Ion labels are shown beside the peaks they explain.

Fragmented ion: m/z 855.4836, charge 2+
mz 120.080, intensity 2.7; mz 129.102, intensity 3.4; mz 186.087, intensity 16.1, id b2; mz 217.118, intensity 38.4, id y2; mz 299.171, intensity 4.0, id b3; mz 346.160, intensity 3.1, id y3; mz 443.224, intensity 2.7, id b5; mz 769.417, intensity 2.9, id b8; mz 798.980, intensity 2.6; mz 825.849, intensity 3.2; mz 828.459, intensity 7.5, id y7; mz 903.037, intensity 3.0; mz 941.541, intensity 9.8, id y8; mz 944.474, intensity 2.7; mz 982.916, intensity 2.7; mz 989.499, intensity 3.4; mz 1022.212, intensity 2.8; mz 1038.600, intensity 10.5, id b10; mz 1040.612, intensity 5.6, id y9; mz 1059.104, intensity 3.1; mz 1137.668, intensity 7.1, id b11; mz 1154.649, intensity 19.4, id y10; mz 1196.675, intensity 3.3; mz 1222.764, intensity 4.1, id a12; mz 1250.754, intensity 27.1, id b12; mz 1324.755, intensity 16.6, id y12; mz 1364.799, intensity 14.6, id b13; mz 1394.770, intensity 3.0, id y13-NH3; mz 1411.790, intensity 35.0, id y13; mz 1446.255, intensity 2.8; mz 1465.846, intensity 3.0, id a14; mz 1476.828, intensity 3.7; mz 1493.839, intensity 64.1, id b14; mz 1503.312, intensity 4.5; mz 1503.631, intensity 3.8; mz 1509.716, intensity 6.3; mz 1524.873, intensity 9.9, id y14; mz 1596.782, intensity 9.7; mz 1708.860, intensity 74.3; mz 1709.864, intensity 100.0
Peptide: GQISGLNVLRVINEPT
Confidence in the match: very strong, 99%
Modifications: none | Calculated mass: 1708.9472 Da | Precursor error: +3.2 ppm

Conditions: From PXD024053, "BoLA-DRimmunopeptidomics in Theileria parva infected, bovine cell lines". Taxonomy: Bos taurus. A protease was not used on the sample before the peptides were measured.